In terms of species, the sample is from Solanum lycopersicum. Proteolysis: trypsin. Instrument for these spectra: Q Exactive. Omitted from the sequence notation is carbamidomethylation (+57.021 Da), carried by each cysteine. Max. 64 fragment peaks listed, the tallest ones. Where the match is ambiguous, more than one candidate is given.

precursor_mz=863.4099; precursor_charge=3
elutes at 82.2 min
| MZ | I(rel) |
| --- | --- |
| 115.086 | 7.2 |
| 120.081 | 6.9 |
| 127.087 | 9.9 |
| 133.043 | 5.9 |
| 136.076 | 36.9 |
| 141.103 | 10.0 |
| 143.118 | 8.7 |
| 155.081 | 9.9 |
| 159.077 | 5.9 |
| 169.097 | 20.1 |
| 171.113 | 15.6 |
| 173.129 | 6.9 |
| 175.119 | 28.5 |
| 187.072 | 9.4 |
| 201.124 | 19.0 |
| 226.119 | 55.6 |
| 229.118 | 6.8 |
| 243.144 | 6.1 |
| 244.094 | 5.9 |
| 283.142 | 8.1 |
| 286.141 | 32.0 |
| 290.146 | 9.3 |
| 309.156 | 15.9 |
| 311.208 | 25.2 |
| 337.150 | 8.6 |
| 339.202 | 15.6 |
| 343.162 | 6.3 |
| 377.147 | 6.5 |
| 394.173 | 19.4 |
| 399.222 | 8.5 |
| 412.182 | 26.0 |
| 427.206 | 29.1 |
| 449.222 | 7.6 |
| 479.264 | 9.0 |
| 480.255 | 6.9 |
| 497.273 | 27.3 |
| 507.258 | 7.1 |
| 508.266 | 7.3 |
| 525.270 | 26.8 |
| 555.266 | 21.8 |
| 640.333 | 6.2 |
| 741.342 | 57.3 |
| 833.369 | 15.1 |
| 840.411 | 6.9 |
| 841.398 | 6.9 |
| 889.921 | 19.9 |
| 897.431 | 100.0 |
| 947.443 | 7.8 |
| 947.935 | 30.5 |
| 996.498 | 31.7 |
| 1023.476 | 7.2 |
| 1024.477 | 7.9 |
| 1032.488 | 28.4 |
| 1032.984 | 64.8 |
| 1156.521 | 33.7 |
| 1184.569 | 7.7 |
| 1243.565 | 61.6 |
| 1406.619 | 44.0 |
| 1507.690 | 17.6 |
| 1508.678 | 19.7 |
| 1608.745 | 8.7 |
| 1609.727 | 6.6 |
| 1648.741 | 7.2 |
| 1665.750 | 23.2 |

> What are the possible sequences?
GEGPAIGIDLGTTYSCVGVWQHDR
Chance of being right: 0.99

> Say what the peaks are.
- 175.119: y1
- 290.146: y2
- 427.206: y3
- 555.266: y4
- 741.342: y5
- 840.411: y6
- 897.431: y7
- 449.222: y7^2+
- 996.498: y8
- 1156.521: y9
- 1243.565: y10
- 1406.619: y11
- 1507.690: y12
- 1608.745: y13
- 1665.750: y14
- 833.369: y14^2+
- 889.921: y15^2+
- 947.443: y16^2+
- 1032.488: y18^2+
- 187.072: b2
- 244.094: b3
- 412.182: b5
- 525.270: b6
- 1648.741: y14-NH3
- 1023.476: y18-H2O^2+
- 394.173: b5-H2O
- 507.258: b6-H2O
- 159.077: a2
- 497.273: a6
- 127.087: internal GP-CO
- 141.103: internal PA-CO
- 143.118: internal IG-CO
- 155.081: internal GP
- 169.097: internal PA
- 171.113: internal IG
- 201.124: internal ID-CO
- 226.119: internal GPA
- 229.118: internal ID
- 286.141: internal GID
- 339.202: internal GPAI
- 399.222: internal IGID
- 133.043: immonium C(cam)
- 136.076: immonium Y
- 1032.984: y18^2+ 13C